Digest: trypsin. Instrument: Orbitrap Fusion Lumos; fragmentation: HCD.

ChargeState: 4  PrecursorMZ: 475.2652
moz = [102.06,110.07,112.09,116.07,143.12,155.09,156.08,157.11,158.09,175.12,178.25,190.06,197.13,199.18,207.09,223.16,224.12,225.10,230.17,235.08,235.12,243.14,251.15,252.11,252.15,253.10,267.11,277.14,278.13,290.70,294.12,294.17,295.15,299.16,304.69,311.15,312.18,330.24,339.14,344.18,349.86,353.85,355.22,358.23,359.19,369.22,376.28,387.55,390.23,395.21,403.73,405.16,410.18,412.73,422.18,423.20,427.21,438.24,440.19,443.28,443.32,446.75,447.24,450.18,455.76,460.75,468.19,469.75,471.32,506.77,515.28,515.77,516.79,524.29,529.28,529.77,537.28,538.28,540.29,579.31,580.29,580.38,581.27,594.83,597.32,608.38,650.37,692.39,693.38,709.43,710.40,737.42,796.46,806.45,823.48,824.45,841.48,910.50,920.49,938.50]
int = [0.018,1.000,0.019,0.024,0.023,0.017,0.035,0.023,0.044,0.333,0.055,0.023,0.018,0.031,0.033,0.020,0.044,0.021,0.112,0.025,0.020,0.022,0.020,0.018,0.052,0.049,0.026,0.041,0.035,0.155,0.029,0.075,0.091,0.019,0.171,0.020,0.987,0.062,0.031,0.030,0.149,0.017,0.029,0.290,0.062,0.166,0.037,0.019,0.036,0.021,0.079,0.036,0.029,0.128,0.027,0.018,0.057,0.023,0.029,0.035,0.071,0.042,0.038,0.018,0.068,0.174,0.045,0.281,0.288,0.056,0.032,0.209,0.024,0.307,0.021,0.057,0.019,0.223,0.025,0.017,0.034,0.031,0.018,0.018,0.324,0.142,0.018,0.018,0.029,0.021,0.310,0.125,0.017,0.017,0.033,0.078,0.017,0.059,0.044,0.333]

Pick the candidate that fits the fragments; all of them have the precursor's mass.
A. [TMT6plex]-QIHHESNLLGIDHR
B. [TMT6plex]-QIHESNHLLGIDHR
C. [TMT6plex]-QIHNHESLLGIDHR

Best fit: B
Matched b and y ions by option: 15 for A, 21 for B and 17 for C.

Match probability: 0.99
What each peak is: {"imm. H": 110.07, "y2": 312.18, "y1": 175.12, "b6": 938.50, "y5": 597.32, "y6": 710.40, "b1": 358.23, "b2": 471.32, "b6++": 469.75, "b7++": 538.28, "b6-H2O++": 460.75, "b3++": 304.69, "b4++": 369.22, "b3": 608.38, "b5++": 412.73, "b4": 737.42, "intact tag": 230.17, "y2-NH3": 295.15, "b5-H2O++": 403.73, "b5": 824.45, "y2-H2O": 294.17, "a2": 443.32, "a1": 330.24, "b7+++": 359.19, "a6": 910.50, "b7-NH3++": 529.77, "y3": 427.21, "internal-DH": 253.10, "internal-HESN": 468.19, "b6-H2O": 920.49, "y1-NH3": 158.09, "internal-NH-CO": 224.12, "y5-NH3": 580.29, "y7": 823.48, "a3": 580.38, "internal-SNH": 339.14, "y3-NH3": 410.18, "y6-NH3": 693.38, "internal-HE": 267.11, "y4": 540.29, "y1-H2O": 157.11, "internal-DH-CO": 225.10, "a4": 709.43, "b7-H2O++": 529.28, "internal-IH": 251.15, "internal-IH-CO": 223.16, "imm. R-NH3": 112.09, "y5++": 299.16, "internal-NH": 252.11, "imm. E": 102.06, "internal-GIDH": 423.20, "y6-H2O": 692.39, "b8++": 594.83, "b5-H2O": 806.45, "a5": 796.46, "y5-H2O": 579.31}